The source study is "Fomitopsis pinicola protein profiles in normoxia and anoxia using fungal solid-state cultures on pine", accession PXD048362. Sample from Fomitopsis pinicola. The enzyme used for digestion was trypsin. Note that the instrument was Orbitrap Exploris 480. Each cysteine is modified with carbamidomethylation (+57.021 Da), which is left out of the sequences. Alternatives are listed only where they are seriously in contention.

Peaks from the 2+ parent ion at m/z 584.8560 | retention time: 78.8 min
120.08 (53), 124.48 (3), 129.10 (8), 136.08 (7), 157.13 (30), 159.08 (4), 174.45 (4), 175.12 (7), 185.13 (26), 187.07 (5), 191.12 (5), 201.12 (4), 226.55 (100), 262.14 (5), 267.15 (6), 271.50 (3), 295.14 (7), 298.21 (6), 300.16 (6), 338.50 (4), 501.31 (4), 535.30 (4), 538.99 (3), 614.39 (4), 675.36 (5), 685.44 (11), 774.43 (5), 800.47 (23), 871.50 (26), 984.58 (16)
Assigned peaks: 157.13 a2, 175.12 y1, 185.13 b2, 298.21 b3, 300.16 LAD internal, 501.31 y4, 614.39 y5, 685.44 y6, 800.47 y7, 871.50 y8, 984.58 y9
Proposed peptides:
1. AILADAINLVR (firm)
Modifications: none
Calculated mass: 1167.6976 Da
Mass error: -0.1 ppm
Precursor neutral mass: 1167.697 Da